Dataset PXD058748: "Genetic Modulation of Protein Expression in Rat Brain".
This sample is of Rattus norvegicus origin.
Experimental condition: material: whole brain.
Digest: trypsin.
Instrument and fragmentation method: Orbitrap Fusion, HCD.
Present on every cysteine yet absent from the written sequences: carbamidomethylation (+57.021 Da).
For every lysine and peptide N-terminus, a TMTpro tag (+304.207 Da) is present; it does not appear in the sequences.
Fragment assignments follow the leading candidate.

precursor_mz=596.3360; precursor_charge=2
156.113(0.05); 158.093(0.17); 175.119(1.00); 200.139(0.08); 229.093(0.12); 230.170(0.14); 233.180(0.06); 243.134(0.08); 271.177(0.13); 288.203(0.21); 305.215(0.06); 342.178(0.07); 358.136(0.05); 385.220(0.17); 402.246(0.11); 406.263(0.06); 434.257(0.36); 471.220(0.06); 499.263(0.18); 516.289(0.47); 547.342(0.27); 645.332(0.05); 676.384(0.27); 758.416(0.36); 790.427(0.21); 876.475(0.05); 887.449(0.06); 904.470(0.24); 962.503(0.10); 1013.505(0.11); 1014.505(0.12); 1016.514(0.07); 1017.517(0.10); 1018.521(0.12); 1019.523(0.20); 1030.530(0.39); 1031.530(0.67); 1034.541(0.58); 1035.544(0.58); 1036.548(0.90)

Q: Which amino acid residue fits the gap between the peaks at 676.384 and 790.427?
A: Delta = 114.043; match: asparagine (N) (residue mass 114.043).

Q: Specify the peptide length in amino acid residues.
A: 7 residues.

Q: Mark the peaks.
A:
175.119 → y1
516.289 → y4
758.416 → y6
434.257 → b1
547.342 → b2
676.384 → b3
904.470 → b5
790.427 → b4
288.203 → y2
499.263 → y4-NH3
385.220 → y3-NH3
158.093 → y1-NH3
271.177 → y2-NH3
229.093 → NN internal
402.246 → y3
243.134 → LE internal
342.178 → NNI internal
406.263 → a1
471.220 → LENN internal
887.449 → b5-NH3
305.215 → intact tag
876.475 → a5
645.332 → y5
358.136 → ENN internal

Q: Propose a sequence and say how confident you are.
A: ELENNIR
ID confidence: high, 99%

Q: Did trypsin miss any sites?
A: Zero missed sites.

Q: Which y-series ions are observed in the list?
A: y1, y2, y3, y4, y5 and y6.

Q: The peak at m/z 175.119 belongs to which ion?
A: Peak m/z 175.119 -> y1: the last residue (R), charge 1+.